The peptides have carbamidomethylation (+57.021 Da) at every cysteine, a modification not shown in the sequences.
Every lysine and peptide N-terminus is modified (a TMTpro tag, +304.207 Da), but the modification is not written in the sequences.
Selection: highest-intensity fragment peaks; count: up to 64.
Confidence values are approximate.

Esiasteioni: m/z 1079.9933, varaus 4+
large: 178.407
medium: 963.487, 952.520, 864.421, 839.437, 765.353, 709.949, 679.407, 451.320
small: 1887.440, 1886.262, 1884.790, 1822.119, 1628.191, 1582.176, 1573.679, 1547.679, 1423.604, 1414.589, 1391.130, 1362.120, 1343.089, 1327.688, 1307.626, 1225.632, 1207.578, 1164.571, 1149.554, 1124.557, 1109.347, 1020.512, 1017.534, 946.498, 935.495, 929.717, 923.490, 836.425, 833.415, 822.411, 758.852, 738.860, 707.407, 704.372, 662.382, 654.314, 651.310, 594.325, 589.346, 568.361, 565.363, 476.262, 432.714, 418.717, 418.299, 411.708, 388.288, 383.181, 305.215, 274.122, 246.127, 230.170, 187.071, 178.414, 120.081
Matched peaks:
mz,ion
451.320,y1
565.363,y2
679.407,y3
839.437,y4
952.520,y5
1225.632,y7
651.310,b3
765.353,b4
864.421,b5
963.487,b6
1020.512,b7
1149.554,b8
1307.626,b10
662.382,y3-NH3
822.411,y4-NH3
411.708,y4-NH3++
935.495,y5-NH3
1547.679,y23-NH3++
836.425,a5
120.081,imm F
305.215,intact tag
Candidate: CGENVVGEGTGCTAM[Oxidation]DQVFHVDCFTCIICNNK
P(correct): 90%
Modified residues: oxidation on M15
Chemical formula: C166[13C]14H284N46[15N]4O60S6
Calculated mass: 4315.9384 Da
Mass error: +1.3 ppm
Bond coverage: 13 of 31
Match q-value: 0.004
From protein: Lipoma-preferred partner (LPP, Q93052)
Protein positions: 419-450
Species: Homo sapiens
Observed mass: 4315.944 Da
Order not shown by the fragments: C1-E3, G9-T10, G11-T25, C26-I27

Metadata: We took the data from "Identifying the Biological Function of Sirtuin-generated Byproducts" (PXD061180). The biological material was derived from Homo sapiens. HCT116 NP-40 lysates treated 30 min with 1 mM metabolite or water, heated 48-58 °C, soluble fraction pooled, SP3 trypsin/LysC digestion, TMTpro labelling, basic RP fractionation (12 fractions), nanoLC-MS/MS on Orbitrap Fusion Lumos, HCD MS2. The sample: strain: HCT116; material: cell lysate; extract: soluble fraction after 48-58 °C heat gradient; multiplexed treatments: water control, O-acetyl-ADP-ribose, ADP-ribose, nicotinamide, NAD, AMP (1 mM each). Proteins were digested with trypsin. Instrument: Orbitrap Fusion Lumos (fragmentation by HCD).